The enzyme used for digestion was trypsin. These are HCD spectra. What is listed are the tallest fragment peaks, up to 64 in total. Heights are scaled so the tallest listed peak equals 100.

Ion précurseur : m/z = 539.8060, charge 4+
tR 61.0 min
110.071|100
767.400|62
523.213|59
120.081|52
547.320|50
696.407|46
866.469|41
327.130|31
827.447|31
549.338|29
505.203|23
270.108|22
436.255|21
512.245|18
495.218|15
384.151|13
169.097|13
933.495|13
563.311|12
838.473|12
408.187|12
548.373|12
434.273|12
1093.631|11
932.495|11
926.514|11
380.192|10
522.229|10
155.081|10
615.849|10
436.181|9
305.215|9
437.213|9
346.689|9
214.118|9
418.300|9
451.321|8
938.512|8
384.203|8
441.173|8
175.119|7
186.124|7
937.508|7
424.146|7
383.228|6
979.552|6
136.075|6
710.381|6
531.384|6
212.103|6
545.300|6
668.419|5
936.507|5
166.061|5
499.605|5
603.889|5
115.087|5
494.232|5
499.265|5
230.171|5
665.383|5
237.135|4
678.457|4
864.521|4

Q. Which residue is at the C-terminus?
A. K, that is, lysine.

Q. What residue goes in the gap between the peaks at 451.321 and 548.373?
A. Difference 97.052, in line with proline (P) (residue mass 97.053).

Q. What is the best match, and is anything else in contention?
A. {"(+304.21)-MLFMVHPEYRPK(+304.21)": 0.99}

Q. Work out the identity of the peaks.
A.
451.321  y1 +K(+304.21)
548.373  y2 +P
434.273  y4^2+ +YR
1093.631  y6 +PE
547.320  y6^2+
615.849  y7^2+ +H
665.383  y8^2+ +V
436.255  b1 +(+304.21)-M
549.338  b2 +L
696.407  b3 +F
827.447  b4 +M
926.514  b5 +V
979.552  y5-NH3
237.135  internal-VH
110.071  H immonium
120.081  F immonium
136.075  Y immonium
305.215  cleaved tag

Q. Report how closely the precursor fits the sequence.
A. +0.8 ppm, based on a calculated m/z of 539.8056.

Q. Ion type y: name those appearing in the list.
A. y1, y2, y4, y6, y7 and y8.

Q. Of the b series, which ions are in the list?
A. b1, b2, b3, b4 and b5.

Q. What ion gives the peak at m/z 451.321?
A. Ion y1 is the peak at m/z 451.321: the last residue (K), charge 1+.